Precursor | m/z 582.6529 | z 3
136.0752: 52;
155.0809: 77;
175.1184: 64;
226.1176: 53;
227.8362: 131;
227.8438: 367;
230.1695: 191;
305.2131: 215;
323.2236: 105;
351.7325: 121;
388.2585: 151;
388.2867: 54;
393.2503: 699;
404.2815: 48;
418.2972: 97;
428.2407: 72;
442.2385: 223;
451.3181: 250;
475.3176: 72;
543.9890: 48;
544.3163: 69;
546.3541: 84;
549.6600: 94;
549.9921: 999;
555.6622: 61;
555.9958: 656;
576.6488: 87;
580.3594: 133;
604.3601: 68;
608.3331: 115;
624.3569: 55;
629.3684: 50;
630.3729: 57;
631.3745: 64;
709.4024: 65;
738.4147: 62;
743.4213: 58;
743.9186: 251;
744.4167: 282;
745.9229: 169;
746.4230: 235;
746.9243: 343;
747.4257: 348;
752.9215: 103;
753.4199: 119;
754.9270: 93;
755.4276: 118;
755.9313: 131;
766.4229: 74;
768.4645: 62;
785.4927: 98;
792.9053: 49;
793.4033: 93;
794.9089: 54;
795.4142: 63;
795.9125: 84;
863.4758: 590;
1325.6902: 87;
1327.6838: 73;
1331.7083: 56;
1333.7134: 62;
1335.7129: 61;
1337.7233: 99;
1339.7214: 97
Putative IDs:
1. (tmtpro)-LQRT(ph)PGEEK(tmtpro): 99%
Mods: a TMTpro tag on the N-terminus, phosphorylation on T4 and a TMTpro tag on K9
Formula: C60[13C]14H127N16[15N]4O25P
Monoisotopic mass: 1744.9370 Da
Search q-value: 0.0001
Protein: RNA-binding protein FXR1 (FXR1, P51114)
Location: 594-602
Taxon: Homo sapiens
Neutral mass: 1744.937 Da
Stretches of unproven order: none
Labelled peaks:
136.0752: 52 ?;
155.0809: 77 ?;
175.1184: 64 ?;
226.1176: 53 ?;
227.8362: 131 ?;
227.8438: 367 ?;
230.1695: 191 ?;
305.2131: 215 whole tag;
323.2236: 105 ?;
351.7325: 121 b3++;
388.2585: 151 ?;
388.2867: 54 ?;
393.2503: 699 b4-H3PO4++;
404.2815: 48 ?;
418.2972: 97 b1;
428.2407: 72 ?;
442.2385: 223 b4++;
451.3181: 250 y1;
475.3176: 72 ?;
543.9890: 48 ?;
544.3163: 69 ?;
546.3541: 84 b2;
549.6600: 94 ?;
549.9921: 999 parent-H3PO4+++;
555.6622: 61 ?;
555.9958: 656 ?;
576.6488: 87 parent-H2O+++;
580.3594: 133 y2;
604.3601: 68 ?;
608.3331: 115 ?;
624.3569: 55 ?;
629.3684: 50 ?;
630.3729: 57 ?;
631.3745: 64 ?;
709.4024: 65 y3;
738.4147: 62 ?;
743.4213: 58 ?;
743.9186: 251 ?;
744.4167: 282 ?;
745.9229: 169 ?;
746.4230: 235 ?;
746.9243: 343 ?;
747.4257: 348 ?;
752.9215: 103 ?;
753.4199: 119 ?;
754.9270: 93 ?;
755.4276: 118 ?;
755.9313: 131 ?;
766.4229: 74 y4;
768.4645: 62 ?;
785.4927: 98 b4-H3PO4;
792.9053: 49 ?;
793.4033: 93 ?;
794.9089: 54 ?;
795.4142: 63 ?;
795.9125: 84 ?;
863.4758: 590 y5;
1325.6902: 87 ?;
1327.6838: 73 ?;
1331.7083: 56 ?;
1333.7134: 62 ?;
1335.7129: 61 ?;
1337.7233: 99 ?;
1339.7214: 97 ?

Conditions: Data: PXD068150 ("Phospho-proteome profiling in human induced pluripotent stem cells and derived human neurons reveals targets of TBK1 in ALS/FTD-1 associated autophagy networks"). organism=Homo sapiens. Recorded for this sample: method: TMTpro 18-plex, Orbitrap HCD MS2. Proteolysis was carried out with trypsin. The spectra were recorded with HCD fragmentation.